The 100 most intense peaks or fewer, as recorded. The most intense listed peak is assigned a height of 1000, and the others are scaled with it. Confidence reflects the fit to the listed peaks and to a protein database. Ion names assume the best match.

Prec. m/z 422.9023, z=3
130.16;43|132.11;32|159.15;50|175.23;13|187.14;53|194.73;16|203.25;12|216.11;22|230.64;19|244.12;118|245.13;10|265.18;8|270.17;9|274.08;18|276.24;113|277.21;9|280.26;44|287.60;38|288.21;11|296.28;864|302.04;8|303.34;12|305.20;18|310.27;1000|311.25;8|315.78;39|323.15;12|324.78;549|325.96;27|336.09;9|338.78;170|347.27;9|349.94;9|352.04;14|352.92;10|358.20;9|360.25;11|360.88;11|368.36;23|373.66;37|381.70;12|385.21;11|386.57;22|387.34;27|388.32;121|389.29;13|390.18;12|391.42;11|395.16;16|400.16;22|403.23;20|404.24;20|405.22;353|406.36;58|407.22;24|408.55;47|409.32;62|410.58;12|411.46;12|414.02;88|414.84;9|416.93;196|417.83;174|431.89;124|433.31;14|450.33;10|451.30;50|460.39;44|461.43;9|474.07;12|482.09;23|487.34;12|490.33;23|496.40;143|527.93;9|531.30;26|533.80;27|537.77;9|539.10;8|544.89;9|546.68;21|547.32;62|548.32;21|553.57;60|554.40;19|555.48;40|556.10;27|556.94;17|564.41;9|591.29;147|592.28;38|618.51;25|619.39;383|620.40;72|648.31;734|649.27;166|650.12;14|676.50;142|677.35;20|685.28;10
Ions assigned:
- 159.15: W immonium
- 276.24: y2
- 296.28: y4^2+
- 310.27: b2^2+
- 324.78: y5^2+
- 338.78: b3^2+
- 405.22: y3
- 406.36: y3 iso1
- 416.93: precursor-H2O^3+
- 431.89: b4^2+
- 496.40: b5^2+
- 591.29: y4
- 592.28: y4 iso1
- 619.39: b2
- 620.40: b2 iso1
- 648.31: y5
- 649.27: y5 iso1
- 676.50: b3
- 677.35: b3 iso1
Best match: K(tmtpro)WGWETR
Est. probability: 0.90
Close rivals: none in contention
Elemental formula: C53[13C]7H88N14[15N]2O14
Theoretical neutral mass: 1265.6841 Da
Intensity explained: 72%
Bond coverage: 4 of 6
Species: Homo sapiens

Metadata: Sample origin: Homo sapiens. Conditions of this sample: strain: neuroblastoma cell line expressing inducible ALK-BirA*; material: cells; extract: streptavidin pull-down of biotinylated proteins. The sample was digested using trypsin. Fragmentation: CID; instrument: Orbitrap Fusion Lumos. Low-resolution MS/MS; allow 0.5 m/z on fragment masses.